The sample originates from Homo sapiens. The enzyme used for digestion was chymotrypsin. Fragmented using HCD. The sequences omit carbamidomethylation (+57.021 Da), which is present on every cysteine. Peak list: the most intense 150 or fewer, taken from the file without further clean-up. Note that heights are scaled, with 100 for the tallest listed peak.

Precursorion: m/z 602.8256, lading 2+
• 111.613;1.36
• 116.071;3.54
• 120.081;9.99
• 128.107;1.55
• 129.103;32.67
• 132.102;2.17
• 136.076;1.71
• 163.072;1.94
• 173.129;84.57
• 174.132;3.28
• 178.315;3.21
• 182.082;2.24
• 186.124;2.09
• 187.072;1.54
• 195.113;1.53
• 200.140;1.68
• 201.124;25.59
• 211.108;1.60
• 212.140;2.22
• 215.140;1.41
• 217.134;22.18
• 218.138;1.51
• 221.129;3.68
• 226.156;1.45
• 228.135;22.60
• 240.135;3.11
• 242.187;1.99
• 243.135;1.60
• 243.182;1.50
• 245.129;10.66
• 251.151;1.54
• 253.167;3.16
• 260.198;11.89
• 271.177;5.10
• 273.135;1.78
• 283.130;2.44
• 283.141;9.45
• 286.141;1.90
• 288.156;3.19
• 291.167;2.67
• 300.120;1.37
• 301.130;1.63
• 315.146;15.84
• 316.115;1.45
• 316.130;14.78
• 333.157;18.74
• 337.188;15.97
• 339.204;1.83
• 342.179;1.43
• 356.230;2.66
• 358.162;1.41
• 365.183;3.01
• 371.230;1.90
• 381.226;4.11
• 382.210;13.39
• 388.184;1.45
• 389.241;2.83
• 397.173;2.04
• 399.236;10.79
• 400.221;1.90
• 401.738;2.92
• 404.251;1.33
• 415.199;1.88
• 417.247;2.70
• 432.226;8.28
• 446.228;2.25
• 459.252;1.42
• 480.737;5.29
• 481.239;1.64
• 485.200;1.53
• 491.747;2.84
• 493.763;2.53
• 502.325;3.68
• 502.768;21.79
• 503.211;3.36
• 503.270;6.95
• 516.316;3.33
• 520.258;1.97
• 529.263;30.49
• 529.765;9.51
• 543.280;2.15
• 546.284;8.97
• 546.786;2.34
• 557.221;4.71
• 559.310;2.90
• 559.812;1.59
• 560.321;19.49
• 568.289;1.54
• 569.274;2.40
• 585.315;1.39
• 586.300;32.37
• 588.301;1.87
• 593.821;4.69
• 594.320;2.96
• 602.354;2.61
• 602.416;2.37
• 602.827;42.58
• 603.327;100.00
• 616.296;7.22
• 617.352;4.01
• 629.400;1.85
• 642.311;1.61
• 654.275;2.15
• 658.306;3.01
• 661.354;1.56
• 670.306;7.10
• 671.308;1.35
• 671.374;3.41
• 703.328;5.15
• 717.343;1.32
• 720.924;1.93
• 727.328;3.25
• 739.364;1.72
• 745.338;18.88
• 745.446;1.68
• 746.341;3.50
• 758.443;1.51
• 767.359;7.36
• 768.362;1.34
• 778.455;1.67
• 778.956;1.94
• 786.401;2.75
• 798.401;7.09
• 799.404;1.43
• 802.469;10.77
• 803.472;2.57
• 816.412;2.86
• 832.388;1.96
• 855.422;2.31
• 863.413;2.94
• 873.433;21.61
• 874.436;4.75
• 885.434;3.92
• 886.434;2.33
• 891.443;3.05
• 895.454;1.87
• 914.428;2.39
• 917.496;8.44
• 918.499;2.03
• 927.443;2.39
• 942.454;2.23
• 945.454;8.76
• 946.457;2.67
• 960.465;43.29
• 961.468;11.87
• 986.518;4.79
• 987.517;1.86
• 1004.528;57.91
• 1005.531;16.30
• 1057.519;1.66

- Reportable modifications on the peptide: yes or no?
  No, none.

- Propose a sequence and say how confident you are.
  {"SISDGKDLEKL": "secure, 99%"}

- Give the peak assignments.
  132.102 y1
260.198 y2
389.241 y3
502.325 y4
617.352 y5
745.446 y6
802.469 y7
401.738 y7++
917.496 y8
459.252 y8++
1004.528 y9
502.768 y9++
559.310 y10++
201.124 b2
288.156 b3
588.301 b6
703.328 b7
816.412 b8
945.454 b9
242.187 y2-H2O
371.230 y3-H2O
986.518 y9-H2O
493.763 y9-H2O++
286.141 b6-NH3++
798.401 b8-H2O
927.443 b9-H2O
173.129 a2
593.821 prec-H2O++
602.827 prec++
358.162 int DLE
388.184 int SDGK
174.132 a2 isotope
503.270 y9++ isotope
559.812 y10++ isotope
594.320 prec-H2O++ isotope
799.404 b8-H2O isotope
803.472 y7 isotope
918.499 y8 isotope
946.457 b9 isotope
987.517 y9-H2O isotope
1005.531 y9 isotope

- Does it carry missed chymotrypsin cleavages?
  Uncut after L8; total 1.

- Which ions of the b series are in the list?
  b2, b3, b6, b7, b8 and b9.